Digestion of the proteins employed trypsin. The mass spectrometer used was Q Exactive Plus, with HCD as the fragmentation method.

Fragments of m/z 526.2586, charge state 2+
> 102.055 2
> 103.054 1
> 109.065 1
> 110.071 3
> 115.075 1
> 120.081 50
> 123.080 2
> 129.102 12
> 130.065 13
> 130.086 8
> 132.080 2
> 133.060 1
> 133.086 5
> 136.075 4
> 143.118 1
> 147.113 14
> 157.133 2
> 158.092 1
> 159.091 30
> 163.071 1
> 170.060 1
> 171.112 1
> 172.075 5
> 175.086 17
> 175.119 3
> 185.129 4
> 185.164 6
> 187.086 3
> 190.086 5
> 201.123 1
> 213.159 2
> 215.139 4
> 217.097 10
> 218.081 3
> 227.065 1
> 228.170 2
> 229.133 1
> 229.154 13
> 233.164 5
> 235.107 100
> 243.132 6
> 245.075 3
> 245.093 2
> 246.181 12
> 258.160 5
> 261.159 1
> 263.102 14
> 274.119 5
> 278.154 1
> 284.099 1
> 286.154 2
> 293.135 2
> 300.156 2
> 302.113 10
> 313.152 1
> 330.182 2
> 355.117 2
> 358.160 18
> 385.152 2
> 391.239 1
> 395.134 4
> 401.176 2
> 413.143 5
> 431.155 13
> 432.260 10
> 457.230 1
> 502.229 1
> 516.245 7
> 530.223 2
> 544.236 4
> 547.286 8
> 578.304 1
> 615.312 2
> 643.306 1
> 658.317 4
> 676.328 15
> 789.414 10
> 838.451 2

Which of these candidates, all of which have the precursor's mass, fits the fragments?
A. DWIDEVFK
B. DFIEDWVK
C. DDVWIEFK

Candidate B: DFIEDWVK. A count of matched b and y ions gives 3 for A, 7 for B and 1 for C.

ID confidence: 99%
Fragment annotation: 235.107 (a2); 120.081 (imm. F); 159.091 (imm. W); 358.160 (int IED); 676.328 (y5); 147.113 (y1); 263.102 (b2); 229.154 (y2-NH3); 431.155 (int EDW); 129.102 (y1-H2O); 246.181 (y2); 789.414 (y6); 302.113 (int DW); 432.260 (y3); 547.286 (y4); 130.086 (y1-NH3); 243.132 (int IE); 274.119 (int DW-CO); 413.143 (int EDW-H2O); 258.160 (int WV-CO); 233.164 (int FI-CO); 544.236 (int IEDW); 658.317 (y5-H2O); 215.139 (int IE-CO); 245.075 (int ED); 245.093 (b2-H2O); 530.223 (int EDWV); 102.055 (imm. E); 286.154 (int WV); 228.170 (y2-H2O); 261.159 (int FI); 227.065 (int ED-H2O)